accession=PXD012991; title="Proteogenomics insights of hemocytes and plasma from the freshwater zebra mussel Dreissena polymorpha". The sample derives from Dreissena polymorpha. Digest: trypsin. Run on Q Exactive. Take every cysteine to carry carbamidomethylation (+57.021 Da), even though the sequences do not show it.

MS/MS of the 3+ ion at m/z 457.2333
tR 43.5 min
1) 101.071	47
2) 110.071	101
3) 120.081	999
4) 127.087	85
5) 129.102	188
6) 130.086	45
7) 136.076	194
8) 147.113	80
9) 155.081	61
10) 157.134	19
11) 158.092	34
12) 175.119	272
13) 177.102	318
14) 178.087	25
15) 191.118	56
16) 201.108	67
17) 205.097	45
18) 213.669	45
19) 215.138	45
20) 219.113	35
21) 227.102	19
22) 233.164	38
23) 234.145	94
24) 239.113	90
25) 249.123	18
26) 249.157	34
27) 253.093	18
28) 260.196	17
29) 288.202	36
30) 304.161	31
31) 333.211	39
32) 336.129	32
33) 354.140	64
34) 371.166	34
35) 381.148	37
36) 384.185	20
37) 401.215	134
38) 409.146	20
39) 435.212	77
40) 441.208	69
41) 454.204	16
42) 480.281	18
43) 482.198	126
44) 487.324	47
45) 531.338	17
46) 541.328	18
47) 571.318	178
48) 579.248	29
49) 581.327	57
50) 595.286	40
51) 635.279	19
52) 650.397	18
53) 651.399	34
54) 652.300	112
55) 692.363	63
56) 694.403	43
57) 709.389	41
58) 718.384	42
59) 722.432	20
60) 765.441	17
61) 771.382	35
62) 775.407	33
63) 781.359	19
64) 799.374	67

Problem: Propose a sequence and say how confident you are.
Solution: THDQLGFIGPER, 0.99

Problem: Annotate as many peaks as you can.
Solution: 101.07 [imm(Q)] | 110.07 [imm(H)] | 120.08 [imm(F)] | 127.09 [int GP-28] | 155.08 [int GP] | 158.09 [y1-17] | 175.12 [y1] | 177.10 [int GF-28] | 201.11 [y3^2+] | 205.10 [int GF] | 227.10 [int PE] | 239.11 [b2] | 253.09 [int HD] | 304.16 [y2] | 336.13 [b3-18] | 354.14 [b3] | 381.15 [int HDQ] | 384.19 [y3-17] | 401.22 [y3] | 441.21 [y4-17] | 454.20 [a4] | 482.20 [b4] | 571.32 [y5] | 595.29 [b5] | 635.28 [b6-17] | 652.30 [b6] | 718.38 [y6] | 771.38 [a7] | 775.41 [y7] | 781.36 [b7-18] | 799.37 [b7]